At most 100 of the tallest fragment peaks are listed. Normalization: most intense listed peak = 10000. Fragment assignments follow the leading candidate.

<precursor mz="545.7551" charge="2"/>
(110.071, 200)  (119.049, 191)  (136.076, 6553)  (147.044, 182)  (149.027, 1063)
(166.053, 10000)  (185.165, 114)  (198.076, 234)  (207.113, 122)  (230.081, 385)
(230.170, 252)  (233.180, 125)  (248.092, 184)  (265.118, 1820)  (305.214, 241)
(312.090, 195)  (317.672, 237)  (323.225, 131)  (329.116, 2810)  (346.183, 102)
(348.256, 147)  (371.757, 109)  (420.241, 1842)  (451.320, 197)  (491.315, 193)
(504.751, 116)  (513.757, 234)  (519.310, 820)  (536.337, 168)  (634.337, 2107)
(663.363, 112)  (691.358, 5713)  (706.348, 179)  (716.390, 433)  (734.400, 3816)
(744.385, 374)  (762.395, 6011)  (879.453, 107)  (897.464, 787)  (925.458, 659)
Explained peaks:
166.053: y1 +M[+15.9949]
329.116: y2 +Y
420.241: b1 +[+304.2071]-D
519.310: b2 +V
634.337: b3 +D
691.358: b4 +G
762.395: b5 +A
925.458: b6 +Y
265.118: y2-CH4SO
744.385: b5-H2O
491.315: a2
663.363: a4
734.400: a5
897.464: a6
513.757: precursor-CH4SO++
136.076: imm. Y
305.214: cleaved tag
First choice: [+304.2071]-DVDGAYM[+15.9949], 99%
Theoretical neutral mass: 1089.4973 Da
Precursor mass error: -1.5 ppm
Intensity explained: 89%
Bond coverage: 6 of 6
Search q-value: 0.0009
Protein's organism: Homo sapiens
Peptide ends: one end was not made by the enzyme
Residues whose order the peaks leave open: none

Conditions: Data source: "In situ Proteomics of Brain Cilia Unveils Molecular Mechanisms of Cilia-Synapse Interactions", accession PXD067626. The sample was taken from Mus musculus. Conditions of this sample: extract: streptavidin-enriched biotinylated proteins; fraction: fraction 2. Protein digestion was performed with trypsin. Peptides were fragmented with HCD.